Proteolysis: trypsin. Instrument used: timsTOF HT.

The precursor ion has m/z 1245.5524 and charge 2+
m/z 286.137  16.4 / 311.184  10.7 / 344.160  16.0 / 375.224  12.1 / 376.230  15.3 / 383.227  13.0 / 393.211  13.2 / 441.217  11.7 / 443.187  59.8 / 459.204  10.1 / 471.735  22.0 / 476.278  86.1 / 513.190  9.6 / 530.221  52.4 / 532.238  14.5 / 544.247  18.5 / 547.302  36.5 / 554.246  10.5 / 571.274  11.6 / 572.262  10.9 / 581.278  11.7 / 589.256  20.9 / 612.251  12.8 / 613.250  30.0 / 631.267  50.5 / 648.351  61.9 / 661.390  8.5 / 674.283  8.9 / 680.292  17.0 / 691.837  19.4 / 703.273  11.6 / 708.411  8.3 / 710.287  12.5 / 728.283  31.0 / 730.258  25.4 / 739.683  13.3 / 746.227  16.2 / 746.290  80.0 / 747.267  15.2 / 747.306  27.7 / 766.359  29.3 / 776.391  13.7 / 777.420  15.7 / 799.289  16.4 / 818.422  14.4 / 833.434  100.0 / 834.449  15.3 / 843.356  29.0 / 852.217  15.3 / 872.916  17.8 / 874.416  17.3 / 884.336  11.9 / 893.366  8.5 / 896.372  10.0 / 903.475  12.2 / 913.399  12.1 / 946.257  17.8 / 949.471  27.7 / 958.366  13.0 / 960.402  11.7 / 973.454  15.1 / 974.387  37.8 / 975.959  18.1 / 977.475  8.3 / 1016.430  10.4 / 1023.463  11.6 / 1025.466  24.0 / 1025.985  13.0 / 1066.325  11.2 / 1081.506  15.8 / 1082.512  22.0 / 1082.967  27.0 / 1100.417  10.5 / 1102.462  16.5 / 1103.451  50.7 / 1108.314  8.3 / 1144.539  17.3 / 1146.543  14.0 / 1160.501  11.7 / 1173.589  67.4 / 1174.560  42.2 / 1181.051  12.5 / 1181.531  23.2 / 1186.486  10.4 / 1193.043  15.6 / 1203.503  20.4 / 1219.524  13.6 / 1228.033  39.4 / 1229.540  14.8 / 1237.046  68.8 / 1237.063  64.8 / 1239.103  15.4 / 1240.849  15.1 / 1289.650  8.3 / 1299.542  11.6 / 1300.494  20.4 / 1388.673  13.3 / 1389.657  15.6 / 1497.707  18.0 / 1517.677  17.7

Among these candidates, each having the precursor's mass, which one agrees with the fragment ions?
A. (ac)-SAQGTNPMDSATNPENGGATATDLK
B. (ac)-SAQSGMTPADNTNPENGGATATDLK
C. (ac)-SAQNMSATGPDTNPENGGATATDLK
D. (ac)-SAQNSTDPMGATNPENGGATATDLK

D fits best.

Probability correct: 99%
Ions assigned: 375.224 y3, 443.187 b4, 476.278 y4, 513.190 b5-NH3, 530.221 b5, 547.302 y5, 613.250 b6-H2O, 631.267 b6, 648.351 y6, 728.283 b7-H2O, 746.290 b7, 833.434 y9, 843.356 b8, 872.916 y18 2+, 974.387 b9, 1081.506 y22 2+, 1102.462 b11, 1173.589 y12, 1181.051 y24 2+, 1186.486 b12-NH3, 1203.503 b12, 1237.046 p-NH3 2+, 1299.542 b13-H2O, 1300.494 b13-NH3, 1388.673 y14